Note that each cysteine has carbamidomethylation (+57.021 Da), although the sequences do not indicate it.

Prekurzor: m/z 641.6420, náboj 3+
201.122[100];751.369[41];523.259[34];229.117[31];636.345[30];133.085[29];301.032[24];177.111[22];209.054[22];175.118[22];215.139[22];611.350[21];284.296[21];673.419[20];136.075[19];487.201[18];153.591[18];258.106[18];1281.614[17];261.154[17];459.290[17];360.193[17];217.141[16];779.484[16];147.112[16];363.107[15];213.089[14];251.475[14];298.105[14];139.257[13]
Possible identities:
#1 DIEEMAQELIDLYANR 0.90
Modifications: none
Error: -2.6 ppm
Intensity explained: 47%
Bonds covered: 7 of 15
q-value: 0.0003
Protein: Transcription-repair-coupling factor (mfd, A0A0K2GJ73)
Measured neutral mass: 1921.904 Da
Order not shown by the fragments: D1-I2, M5-I10, A14-N15
Annotation: 136.08: Imm-Y, 175.12: y1, 201.12: a2, 229.12: b2, 258.11: internal QE, 360.19: y3, 487.20: b4, 523.26: y4, 636.35: y5, 751.37: y6

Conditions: Sample origin: Nitrospira moscoviensis. Experimental condition: run type: fraction series; strain: M-1; genome: NZ_CP011801.1; material: cells; medium: NOB mineral salts medium with nitrite; setting: membrane bioreactor, steady state; extract: soluble protein fraction, high pH reversed-phase fractionated; fraction: high pH fraction 6. Digestion was done with trypsin. For these measurements the instrument was Q Exactive.